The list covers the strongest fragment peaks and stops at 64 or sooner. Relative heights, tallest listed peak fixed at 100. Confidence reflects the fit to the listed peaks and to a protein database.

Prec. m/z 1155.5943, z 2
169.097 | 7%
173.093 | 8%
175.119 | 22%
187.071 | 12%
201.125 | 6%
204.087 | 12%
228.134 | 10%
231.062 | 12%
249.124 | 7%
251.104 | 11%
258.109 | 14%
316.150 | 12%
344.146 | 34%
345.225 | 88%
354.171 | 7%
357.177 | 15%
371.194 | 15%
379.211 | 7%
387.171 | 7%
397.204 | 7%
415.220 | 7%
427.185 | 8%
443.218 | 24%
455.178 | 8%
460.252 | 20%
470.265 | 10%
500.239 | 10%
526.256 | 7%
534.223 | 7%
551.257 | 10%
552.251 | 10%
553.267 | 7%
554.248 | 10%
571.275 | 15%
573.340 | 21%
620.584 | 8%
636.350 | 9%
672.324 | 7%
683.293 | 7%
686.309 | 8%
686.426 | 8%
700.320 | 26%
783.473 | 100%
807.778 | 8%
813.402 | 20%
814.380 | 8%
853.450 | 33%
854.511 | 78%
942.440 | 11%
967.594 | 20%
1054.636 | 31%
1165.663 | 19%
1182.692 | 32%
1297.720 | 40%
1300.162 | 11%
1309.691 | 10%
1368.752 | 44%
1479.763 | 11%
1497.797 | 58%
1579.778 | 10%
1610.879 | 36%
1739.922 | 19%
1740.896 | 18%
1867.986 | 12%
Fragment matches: 175.119 (y1 +R), 345.225 (y3 +GI), 460.252 (y4 +D), 573.340 (y5 +I), 686.426 (y6 +I), 783.473 (y7 +P), 854.511 (y8 +A), 967.594 (y9 +I), 1054.636 (y10 +S), 1182.692 (y11 +Q), 1297.720 (y12 +D), 1368.752 (y13 +A), 1497.797 (y14 +E), 1610.879 (y15 +L), 1739.922 (y16 +E), 1867.986 (y17 +Q), 231.062 (b2 +N(+0.98)D), 344.146 (b3 +I), 443.218 (b4 +V), 571.275 (b5 +Q), 700.320 (b6 +E), 813.402 (b7 +L), 942.440 (b8 +E), 1165.663 (y11-NH3), 1479.763 (y14-H2O), 553.267 (b5-H2O), 554.248 (b5-NH3), 683.293 (b6-NH3), 316.150 (a3), 415.220 (a4), 672.324 (a6), 169.097 (int(AP)), 187.071 (int(AD)), 201.125 (int(SI)), 228.134 (int(VQ)), 258.109 (int(QE)), 357.177 (int(VQE)), 371.194 (int(QEL)), 470.265 (int(IVQE)), 500.239 (int(QELE))
Call: N(+0.98)DIVQELEADQSIAPIIDGIR
Certainty: 0.98
Competing matches: none close
Formula: C99H164N26O37; Mass error: -0.4 ppm; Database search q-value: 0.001; From protein: Apolipophorins (apolpp, Q9V496); Residues: 2479-2499; Taxon: Drosophila melanogaster; Measured neutral mass: 2309.174 Da; Residues the ladder does not order: N1-D2, G19-I20

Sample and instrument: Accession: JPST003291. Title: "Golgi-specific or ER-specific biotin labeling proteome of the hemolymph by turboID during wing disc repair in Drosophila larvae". Organism(s): Drosophila melanogaster. The sample: material: larval hemolymph; genotype: fat body Mgat2-V5-TurboID (Golgi-targeted); treatment: wing disc ablation. The peptides result from digestion with trypsin. The peptide ions were fragmented by HCD; the mass spectrometer was Q Exactive.